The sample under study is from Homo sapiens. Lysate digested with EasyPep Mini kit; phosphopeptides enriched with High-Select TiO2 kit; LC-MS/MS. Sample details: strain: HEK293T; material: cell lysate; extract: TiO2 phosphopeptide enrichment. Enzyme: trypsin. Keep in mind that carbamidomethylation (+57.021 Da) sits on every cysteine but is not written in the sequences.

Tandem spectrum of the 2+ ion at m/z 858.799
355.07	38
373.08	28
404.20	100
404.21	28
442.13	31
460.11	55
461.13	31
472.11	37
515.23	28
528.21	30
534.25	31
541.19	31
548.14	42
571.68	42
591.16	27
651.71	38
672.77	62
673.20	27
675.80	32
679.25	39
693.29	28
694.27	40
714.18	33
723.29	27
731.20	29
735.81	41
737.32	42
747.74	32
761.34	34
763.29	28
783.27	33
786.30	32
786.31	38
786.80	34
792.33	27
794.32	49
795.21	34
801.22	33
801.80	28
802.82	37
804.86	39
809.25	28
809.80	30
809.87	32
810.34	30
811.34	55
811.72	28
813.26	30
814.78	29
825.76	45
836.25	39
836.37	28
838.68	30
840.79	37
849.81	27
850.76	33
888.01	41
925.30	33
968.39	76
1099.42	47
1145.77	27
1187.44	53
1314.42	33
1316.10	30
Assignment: YES[Phospho]ASMSSTCEPCK
Confidence: 50%
Alternative assignments: Y[Phospho]ESASMSSTCEPCK 35%; something else 15%
These differ only in where the modification sits.
Protein match: Pericentriolar material 1 protein (PCM1, Q15154)
Assigned peaks under the best match: 404.20 (y3) | 794.32 (y6) | 968.39 (y8) | 1099.42 (y9) | 460.11 (b3) | 836.25 (b7) | 515.23 (y4-H2O) | 731.20 (b6-H2O) | 809.80 (p-H3PO4++) | 849.81 (p-H2O++)